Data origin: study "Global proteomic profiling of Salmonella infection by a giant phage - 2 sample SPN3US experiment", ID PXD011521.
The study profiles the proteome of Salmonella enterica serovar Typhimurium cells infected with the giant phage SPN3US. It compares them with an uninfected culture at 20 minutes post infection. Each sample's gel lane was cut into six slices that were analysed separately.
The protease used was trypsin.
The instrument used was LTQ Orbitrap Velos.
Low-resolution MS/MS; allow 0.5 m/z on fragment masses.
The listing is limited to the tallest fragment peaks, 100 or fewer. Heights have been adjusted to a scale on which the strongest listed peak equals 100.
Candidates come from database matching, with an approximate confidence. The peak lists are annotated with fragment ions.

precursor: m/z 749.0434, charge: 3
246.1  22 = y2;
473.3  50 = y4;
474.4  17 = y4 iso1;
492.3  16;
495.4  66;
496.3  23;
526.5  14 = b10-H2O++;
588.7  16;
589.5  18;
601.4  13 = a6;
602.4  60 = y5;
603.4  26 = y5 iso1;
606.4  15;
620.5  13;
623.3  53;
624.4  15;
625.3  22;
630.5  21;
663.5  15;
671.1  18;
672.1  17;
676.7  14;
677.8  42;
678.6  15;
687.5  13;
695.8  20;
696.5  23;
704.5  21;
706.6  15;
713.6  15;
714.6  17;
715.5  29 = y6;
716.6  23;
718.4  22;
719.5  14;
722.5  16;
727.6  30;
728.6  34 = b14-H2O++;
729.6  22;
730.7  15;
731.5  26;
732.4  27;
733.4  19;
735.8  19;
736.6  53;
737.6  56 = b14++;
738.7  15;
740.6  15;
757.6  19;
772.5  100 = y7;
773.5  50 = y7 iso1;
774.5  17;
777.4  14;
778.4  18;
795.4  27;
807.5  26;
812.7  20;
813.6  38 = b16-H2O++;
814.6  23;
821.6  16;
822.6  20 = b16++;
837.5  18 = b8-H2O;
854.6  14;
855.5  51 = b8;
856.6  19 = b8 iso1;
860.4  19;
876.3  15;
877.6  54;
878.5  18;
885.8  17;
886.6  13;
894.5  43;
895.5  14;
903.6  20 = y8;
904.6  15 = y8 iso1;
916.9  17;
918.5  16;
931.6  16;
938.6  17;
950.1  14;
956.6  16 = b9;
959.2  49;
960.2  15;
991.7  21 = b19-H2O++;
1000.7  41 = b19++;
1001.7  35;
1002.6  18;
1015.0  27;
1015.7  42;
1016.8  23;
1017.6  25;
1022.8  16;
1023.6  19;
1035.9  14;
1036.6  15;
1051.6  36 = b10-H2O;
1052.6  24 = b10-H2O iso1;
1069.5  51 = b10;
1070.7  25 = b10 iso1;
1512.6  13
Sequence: N[Deamidated]TPVSELITLGESMGLENLAR
Match confidence: 0.95
Mods: deamidation on N1; Monoisotopic mass: 2244.1308 Da; Precursor error: -10.0 ppm; Intensity explained: 35%; Cleavages seen: 9 of 20; Order not fixed by the main ion series: N1-I8, G11-S13, N18-L19, A20-R21